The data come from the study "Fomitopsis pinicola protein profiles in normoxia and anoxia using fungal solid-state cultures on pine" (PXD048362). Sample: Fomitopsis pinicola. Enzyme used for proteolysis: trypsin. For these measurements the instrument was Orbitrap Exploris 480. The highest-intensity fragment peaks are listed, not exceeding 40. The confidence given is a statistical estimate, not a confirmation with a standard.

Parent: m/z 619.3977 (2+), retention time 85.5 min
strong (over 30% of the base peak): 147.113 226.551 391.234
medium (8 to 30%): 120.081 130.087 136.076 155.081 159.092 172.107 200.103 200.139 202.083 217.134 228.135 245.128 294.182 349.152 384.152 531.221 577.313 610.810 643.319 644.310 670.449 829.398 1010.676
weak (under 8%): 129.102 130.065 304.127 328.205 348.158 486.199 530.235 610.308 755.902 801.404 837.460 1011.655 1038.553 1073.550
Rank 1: NLGGLIPITVLK, probability 0.90
PTMs: none | Elemental formula: C58H104N14O15 | Theoretical neutral mass: 1236.7806 Da | Intensity explained: 20% | Backbone bonds with an ion: 3 of 11 | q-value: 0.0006 | Order taken from the database: N1-L2, G3-I6, P7-L11
Fragment annotation: [(129.10, "y1-H2O"), (130.09, "y1-NH3"), (147.11, "y1"), (200.14, "a2"), (228.14, "b2"), (670.45, "y6"), (1010.68, "y10")]